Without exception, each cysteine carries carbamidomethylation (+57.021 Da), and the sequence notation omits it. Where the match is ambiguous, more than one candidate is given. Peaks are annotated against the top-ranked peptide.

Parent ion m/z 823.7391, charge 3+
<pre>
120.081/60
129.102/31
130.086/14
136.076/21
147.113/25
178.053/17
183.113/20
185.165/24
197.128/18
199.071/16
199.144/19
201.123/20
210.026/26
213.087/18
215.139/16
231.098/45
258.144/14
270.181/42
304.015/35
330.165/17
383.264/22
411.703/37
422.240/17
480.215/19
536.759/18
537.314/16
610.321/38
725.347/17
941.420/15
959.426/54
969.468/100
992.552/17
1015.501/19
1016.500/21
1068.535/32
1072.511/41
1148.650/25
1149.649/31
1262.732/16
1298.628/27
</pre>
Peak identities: 120.081 imm. F, 129.102 y1-H2O, 130.086 y1-NH3, 147.113 y1, 183.113 internal VT-H2O, 197.128 b2-H2O, 201.123 internal VT, 213.087 internal PD, 215.139 b2, 231.098 internal TE, 258.144 y2-NH3, 270.181 internal GLV, 330.165 internal VTE, 411.703 y7^2, 422.240 y3, 610.321 y5, 725.347 y6, 941.420 b10-H2O, 959.426 b10, 969.468 y8, 1068.535 y9, 1072.511 b11, 1298.628 y11
Match: LTAGEACAQGLVTEVFPDSTFQK
Match probability: 0.99
Modifications: only the fixed ones; Elemental formula: C108H169N27O37S; Error: +2.5 ppm; Explained intensity: 66%; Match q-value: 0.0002; Organism: Homo sapiens; Observed mass: 2468.195 Da; Order not shown by the fragments: L1-T2, A3-G10, T13-E14, S19-T20, F21-Q22

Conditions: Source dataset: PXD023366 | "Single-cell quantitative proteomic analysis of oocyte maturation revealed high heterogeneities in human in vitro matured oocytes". Sample species: Homo sapiens. Single-cell label-free proteomics compared human oocytes at the germinal vesicle (immature) stage with metaphase II oocytes matured in vitro or in vivo, to describe protein changes during maturation and heterogeneity of in vitro matured oocytes. Several oocytes were often taken from the same donor. The sample: material: oocyte (single cell); time: metaphase II; treatment: in vitro maturation. Digestion of the proteins employed trypsin. Instrument: Q Exactive HF, HCD.